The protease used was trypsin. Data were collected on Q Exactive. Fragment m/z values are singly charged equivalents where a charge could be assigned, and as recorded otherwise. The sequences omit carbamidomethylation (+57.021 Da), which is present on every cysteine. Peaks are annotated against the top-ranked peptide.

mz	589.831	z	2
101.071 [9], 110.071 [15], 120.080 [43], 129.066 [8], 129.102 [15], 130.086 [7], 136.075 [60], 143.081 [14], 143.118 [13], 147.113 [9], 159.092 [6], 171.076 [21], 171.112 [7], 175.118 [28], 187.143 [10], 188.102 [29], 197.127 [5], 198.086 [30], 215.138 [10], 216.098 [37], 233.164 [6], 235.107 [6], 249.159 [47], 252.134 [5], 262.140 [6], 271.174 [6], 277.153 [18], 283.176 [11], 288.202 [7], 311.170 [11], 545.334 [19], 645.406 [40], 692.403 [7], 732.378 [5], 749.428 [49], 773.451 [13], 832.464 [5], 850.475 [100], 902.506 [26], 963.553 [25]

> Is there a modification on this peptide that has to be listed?
No modifications to list.

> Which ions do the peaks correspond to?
{"175.118": "y1+", "288.202": "y2+", "545.334": "y5+", "692.403": "y6+", "749.428": "y7+", "850.475": "y8+", "963.553": "y9+", "216.098": "b2+", "271.174": "y2-NH3+", "832.464": "y8-H2O+", "198.086": "b2-H2O+", "311.170": "b3-H2O+", "188.102": "a2+", "187.143": "int. TI-CO", "197.127": "int. TI-H2O", "215.138": "int. TI", "120.080": "immonium F"}

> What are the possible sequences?
NTITGFGSILR, 0.99

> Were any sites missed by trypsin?
Zero.

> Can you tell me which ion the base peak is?
m/z 850.475 is identified as y8+, representing the last 8 residues (TGFGSILR), charge 1+.